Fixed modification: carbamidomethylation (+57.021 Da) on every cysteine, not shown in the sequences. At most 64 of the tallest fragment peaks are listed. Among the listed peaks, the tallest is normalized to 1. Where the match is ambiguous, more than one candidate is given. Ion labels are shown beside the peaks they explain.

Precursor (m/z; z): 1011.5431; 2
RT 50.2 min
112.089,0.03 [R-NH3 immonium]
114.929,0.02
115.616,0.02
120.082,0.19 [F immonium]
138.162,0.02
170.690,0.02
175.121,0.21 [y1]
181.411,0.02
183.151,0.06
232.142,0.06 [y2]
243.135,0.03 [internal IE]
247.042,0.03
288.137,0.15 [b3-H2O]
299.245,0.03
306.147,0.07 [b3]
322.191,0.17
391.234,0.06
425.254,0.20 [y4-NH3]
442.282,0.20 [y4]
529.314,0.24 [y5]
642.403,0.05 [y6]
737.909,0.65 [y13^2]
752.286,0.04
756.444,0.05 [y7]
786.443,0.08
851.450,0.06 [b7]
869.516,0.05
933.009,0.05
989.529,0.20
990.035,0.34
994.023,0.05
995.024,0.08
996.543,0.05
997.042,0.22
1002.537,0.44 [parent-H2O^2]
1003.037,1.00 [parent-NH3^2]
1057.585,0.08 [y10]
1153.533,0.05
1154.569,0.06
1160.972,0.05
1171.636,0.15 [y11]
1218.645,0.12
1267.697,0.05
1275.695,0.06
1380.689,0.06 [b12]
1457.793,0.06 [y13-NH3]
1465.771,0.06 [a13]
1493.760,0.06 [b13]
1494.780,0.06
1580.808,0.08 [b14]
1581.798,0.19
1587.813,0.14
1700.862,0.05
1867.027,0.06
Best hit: GTFIEFRNGMLNISPIGR
Confidence: 0.99
PTMs: none | Formula: C90H144N26O25S | Calculated mass: 2021.0517 Da | Precursor error: +9.9 ppm | Share of listed intensity explained: 62% | Protein match: Phosphomannomutase 1 (PMM1, Q92871) | Residues: 126-143 | Observed mass: 2021.072 Da | Order taken from the database: G1-F3, I4-E5, F6-R7, G9-L11, P15-I16

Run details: Organism: Homo sapiens. Enzyme: trypsin. The spectra were recorded with HCD fragmentation.